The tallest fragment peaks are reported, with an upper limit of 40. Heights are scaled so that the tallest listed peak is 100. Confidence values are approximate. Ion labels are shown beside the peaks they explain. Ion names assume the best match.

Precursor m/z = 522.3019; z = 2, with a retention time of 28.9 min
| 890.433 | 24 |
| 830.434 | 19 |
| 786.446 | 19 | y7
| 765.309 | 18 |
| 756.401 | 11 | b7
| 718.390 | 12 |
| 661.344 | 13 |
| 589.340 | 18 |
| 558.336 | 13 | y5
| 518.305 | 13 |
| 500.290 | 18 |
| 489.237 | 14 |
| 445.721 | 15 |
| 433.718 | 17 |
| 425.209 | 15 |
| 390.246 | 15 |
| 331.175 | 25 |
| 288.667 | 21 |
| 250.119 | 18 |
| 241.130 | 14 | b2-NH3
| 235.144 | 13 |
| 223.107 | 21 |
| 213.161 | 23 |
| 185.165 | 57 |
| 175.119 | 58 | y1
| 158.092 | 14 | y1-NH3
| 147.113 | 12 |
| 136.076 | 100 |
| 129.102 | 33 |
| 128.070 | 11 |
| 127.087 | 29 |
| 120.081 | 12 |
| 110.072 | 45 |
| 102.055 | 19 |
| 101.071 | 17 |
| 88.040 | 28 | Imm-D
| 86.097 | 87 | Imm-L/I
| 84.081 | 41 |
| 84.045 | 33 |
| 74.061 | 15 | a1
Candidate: TRDIVNGLR
Certainty: very strong, 99%
PTMs: none
Formula: C43H78N16O14
Calculated monoisotopic mass: 1042.5883 Da
Precursor error: +0.9 ppm
Matched intensity: 26%
Backbone bonds with an ion: 4 of 8
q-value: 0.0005
Protein: F-actin-capping protein subunit beta (DPMN_120165, A0A9D4GMS8)
Location: 234-242
Protein's organism: Dreissena polymorpha
Residues whose order the peaks leave open: T1-R2, D3-I4, V5-G7

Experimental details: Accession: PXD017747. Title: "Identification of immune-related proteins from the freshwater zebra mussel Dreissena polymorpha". The sample is from Dreissena polymorpha. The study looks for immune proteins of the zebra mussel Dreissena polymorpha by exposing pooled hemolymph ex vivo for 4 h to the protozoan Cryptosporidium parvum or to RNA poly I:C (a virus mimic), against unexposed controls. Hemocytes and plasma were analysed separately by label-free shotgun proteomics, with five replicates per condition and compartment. Enzymatic digestion was performed using trypsin. Spectrometer: Q Exactive HF.